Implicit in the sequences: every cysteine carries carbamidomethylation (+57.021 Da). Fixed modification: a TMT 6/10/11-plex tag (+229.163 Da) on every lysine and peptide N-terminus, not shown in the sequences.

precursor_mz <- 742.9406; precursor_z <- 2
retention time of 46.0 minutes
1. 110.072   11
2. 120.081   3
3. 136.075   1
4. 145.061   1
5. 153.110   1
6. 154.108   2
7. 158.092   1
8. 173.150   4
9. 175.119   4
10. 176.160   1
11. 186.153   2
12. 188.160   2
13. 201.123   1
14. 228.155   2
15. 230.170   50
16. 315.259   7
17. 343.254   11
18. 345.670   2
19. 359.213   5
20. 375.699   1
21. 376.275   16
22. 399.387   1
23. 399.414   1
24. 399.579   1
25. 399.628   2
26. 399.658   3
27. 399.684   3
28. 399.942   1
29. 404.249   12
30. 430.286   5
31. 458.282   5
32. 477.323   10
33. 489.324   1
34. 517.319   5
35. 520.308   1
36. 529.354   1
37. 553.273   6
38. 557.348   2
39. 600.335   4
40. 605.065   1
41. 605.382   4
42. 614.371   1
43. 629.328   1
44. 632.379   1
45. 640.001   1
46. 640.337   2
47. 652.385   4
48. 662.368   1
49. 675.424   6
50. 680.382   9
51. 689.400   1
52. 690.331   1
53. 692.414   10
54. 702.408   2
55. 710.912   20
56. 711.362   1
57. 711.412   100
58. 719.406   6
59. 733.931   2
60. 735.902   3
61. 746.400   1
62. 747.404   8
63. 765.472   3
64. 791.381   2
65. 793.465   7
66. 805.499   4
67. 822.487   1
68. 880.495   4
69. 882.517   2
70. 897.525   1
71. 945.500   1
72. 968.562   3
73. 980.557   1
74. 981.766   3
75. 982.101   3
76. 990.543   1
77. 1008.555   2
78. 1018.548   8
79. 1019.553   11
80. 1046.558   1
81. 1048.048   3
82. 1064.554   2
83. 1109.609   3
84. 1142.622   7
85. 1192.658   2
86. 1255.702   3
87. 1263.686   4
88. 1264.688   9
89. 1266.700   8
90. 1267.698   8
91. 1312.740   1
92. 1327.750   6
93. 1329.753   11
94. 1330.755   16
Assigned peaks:
y1+ +K: 376.28
y2+ +T: 477.32
y3+ +Q: 605.38
y4+ +S: 692.41
y5+ +L: 805.50
y6+ +Y: 968.56
y8+ +SS: 1142.62
b1+ +L: 343.25
b2+ +S: 430.29
b3+ +S: 517.32
b4+ +Y: 680.38
b5+ +L: 793.47
b6+ +S: 880.50
b7+ +Q: 1008.56
b8+ +T: 1109.61
b4-H2O+: 662.37
b7-H2O+: 990.54
a1+: 315.26
a3+: 489.32
a4+: 652.39
a5+: 765.47
a7+: 980.56
p-H2O++: 733.93
Imm-Y: 136.08
cleaved tag: 230.17
Possible sequences:
1. LSSYLSQTK	99%
Chemical formula: C61[13C]8H115N13[15N]2O20
Theoretical neutral mass: 1483.8652 Da
Precursor mass error: +1.0 ppm
Share of listed intensity explained: 33%
Backbone bonds with an ion: 8 of 8
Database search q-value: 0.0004
Species: Rattus norvegicus
Order not fixed by the main ion series: none

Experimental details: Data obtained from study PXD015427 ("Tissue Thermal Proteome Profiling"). The sample was obtained from Rattus norvegicus. For digestion, trypsin was used. Precursors were fragmented using HCD; instrument: Q Exactive.